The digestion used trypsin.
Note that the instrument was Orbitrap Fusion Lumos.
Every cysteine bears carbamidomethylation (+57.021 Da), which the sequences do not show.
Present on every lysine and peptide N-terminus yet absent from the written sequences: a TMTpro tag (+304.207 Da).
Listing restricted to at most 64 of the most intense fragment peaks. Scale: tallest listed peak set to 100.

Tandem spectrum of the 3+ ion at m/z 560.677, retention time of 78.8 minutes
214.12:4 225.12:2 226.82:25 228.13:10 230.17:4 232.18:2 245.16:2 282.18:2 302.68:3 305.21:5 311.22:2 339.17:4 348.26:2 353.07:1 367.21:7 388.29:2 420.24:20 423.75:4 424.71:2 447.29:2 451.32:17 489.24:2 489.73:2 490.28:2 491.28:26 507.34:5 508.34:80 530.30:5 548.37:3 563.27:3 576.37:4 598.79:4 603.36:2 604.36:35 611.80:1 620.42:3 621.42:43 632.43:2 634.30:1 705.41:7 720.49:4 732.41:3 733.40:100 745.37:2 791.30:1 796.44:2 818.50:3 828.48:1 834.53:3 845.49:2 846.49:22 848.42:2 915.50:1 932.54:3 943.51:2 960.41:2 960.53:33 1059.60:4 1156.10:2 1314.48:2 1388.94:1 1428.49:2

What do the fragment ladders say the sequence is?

The precursor at m/z 560.677 with charge 3+ has a neutral mass of 1679.009 Da.

y-ion series, C-terminus onward, starting at 19.018 (water plus a proton):
y1 451.32: +432.30 = K(+304.21)
y2 508.34: +57.02 = G
y3 621.42: +113.08 = L/I
y4 720.49: +99.07 = V
y5 834.53: +114.04 = N
The last y ion falls 845.49 short of MH+, which corresponds to a gap that this step does not resolve

Start at 1.007 (a proton) and follow the b series from the N-terminus:
b1 420.24: +419.23 = tentatively D, after taking off the terminal +304.21
b2 491.28: +71.04 = A
b3 604.36: +113.08 = L/I
b4 733.40: +129.04 = E
b5 846.49: +113.09 = L/I
b6 960.53: +114.04 = N
b7 1059.60: +99.07 = V
Mass difference, last b ion to MH+ minus H2O: 602.41 = a gap that this step does not resolve

These singly charged ions give only part of the sequence: [419.23 Da]ALELNVLGK. L = Leu or Ile.

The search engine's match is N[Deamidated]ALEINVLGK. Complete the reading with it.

- [TMTpro]-N[Deamidated]: calculated 419.234, observed 419.23
The whole peptide comes to 1679.011 Da, against 1679.009 measured.

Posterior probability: 99%
Fragment assignments:
214.12 int(NV)
228.13 int(IN)
305.21 tag ion
311.22 y(3)²⁺
420.24 b(1)
451.32 y(1)
491.28 b(2)
508.34 y(2)
576.37 a(3)
604.36 b(3)
621.42 y(3)
705.41 a(4)
720.49 y(4)
733.40 b(4)
818.50 a(5)
828.48 b(5)-H2O
834.53 y(5)
846.49 b(5)
932.54 a(6)
960.53 b(6)
1059.60 b(7)